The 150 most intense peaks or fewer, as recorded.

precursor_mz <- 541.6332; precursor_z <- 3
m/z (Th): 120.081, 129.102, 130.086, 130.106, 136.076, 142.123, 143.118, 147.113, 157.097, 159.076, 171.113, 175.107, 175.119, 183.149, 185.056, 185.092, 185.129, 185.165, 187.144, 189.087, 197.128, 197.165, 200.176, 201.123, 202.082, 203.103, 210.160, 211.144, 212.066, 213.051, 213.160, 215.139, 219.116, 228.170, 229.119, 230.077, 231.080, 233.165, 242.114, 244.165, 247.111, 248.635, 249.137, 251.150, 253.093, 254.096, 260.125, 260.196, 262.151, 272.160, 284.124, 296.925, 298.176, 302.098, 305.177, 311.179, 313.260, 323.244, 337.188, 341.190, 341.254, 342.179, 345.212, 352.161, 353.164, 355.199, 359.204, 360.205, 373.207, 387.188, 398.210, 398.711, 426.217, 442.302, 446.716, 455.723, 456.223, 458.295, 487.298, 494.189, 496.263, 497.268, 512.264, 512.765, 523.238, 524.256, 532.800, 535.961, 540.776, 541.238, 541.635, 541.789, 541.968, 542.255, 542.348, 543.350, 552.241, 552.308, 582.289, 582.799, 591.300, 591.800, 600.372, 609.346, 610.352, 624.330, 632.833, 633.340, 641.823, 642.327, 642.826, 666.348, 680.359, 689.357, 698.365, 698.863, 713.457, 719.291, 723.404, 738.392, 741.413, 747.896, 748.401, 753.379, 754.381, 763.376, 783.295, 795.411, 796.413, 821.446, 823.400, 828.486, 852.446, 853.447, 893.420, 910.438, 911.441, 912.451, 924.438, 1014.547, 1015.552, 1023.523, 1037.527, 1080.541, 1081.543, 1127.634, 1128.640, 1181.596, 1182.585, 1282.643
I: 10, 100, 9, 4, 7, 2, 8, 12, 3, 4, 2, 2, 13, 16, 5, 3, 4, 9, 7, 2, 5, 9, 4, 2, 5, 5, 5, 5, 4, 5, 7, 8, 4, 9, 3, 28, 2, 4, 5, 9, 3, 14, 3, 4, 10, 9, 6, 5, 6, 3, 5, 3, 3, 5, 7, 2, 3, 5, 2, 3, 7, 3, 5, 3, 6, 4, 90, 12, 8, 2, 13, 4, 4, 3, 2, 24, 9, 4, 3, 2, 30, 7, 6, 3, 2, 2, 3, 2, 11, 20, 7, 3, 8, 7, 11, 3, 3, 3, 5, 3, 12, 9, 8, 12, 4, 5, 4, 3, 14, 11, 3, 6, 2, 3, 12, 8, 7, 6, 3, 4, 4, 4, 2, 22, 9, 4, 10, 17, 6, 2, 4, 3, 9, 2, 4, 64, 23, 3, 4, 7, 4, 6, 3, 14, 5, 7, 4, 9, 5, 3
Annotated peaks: {"359.204": "y3", "910.438": "y8", "496.263": "y4", "455.723": "y8++", "911.441": "y8 isotope", "795.411": "y7", "1080.541": "y10", "641.823": "y12++", "248.635": "y4++", "175.119": "y1", "398.210": "y7++", "591.300": "y11++", "360.205": "y3 isotope", "609.346": "y5", "698.365": "y13++", "642.327": "y12++ isotope", "456.223": "y8++ isotope", "228.170": "b2", "591.800": "y11++ isotope", "185.165": "int. VL-CO", "1181.596": "y11", "698.863": "y13++ isotope", "600.372": "b6", "143.118": "int. GI-CO", "215.139": "int. LT", "373.207": "int. LTTG", "541.968": "prec+++ isotope", "341.254": "b3", "187.144": "int. LT-CO", "1014.547": "b10", "541.635": "prec+++", "305.177": "y5++", "497.268": "y4 isotope", "213.160": "int. VL", "713.457": "b7", "1127.634": "b11", "262.151": "y2", "1023.523": "y9", "796.413": "y7 isotope", "512.264": "y9++", "260.125": "int. TTG", "197.128": "int. LT-H2O", "211.144": "b2-NH3", "203.103": "int. TT", "1081.543": "y10 isotope", "323.244": "b3-H2O", "302.098": "int. N[+0.9840]GE", "624.330": "b12-NH3++", "242.114": "int. TTG-H2O", "582.289": "y11-H2O++", "210.160": "b2-H2O", "251.150": "int. LH", "1128.640": "b11 isotope", "398.711": "y7++ isotope", "738.392": "y6", "610.352": "y5 isotope", "200.176": "a2", "159.076": "int. TG", "1015.552": "b10 isotope", "747.896": "y14++", "689.357": "y13-H2O++", "1282.643": "y12", "185.092": "int. PS", "912.451": "y8 2nd isotope", "313.260": "a3", "828.486": "b8", "157.097": "int. PS-CO", "512.765": "y9++ isotope", "442.302": "b4", "341.190": "y3-H2O", "229.119": "int. IN[+0.9840]", "249.137": "y4++ isotope", "342.179": "y3-NH3", "642.826": "y12++ 2nd isotope", "272.160": "int. TGI", "175.107": "int. TT-CO", "387.188": "int. TGIN[+0.9840]", "748.401": "y14++ isotope", "446.716": "y8-H2O++", "535.961": "prec-NH3+++", "201.123": "int. IN[+0.9840]-CO", "171.113": "int. GI"}
What it could be:
- KVLTTGIN[+0.9840]GELHPSR (0.99)
Monoisotopic mass: 1621.8788 Da
Precursor error: -0.6 ppm
Matched intensity: 59%
Cleavages seen: 14 of 14
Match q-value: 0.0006
Neutral mass: 1621.878 Da

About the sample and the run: The sample originates from Arabidopsis thaliana. The study asks which proteins are near the Arabidopsis FRIENDLY (FMT) protein during translation, using TurboID proximity labelling. Seedlings expressing Turbo-FMT or the Turbo-YFP control were labelled with biotin, with or without prior cycloheximide to block translation. Biotinylated proteins were purified and identified by LC-MS/MS. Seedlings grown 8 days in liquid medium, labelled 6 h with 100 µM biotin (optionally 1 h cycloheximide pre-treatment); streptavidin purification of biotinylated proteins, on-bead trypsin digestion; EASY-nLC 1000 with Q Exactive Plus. Sample conditions: material: seedlings; time: 8 days growth, 6 h biotin labelling; medium: liquid medium; extract: streptavidin-purified biotinylated proteins, on-bead trypsin digest. Proteins were digested with trypsin. Measurements were performed with Q Exactive Plus as the instrument.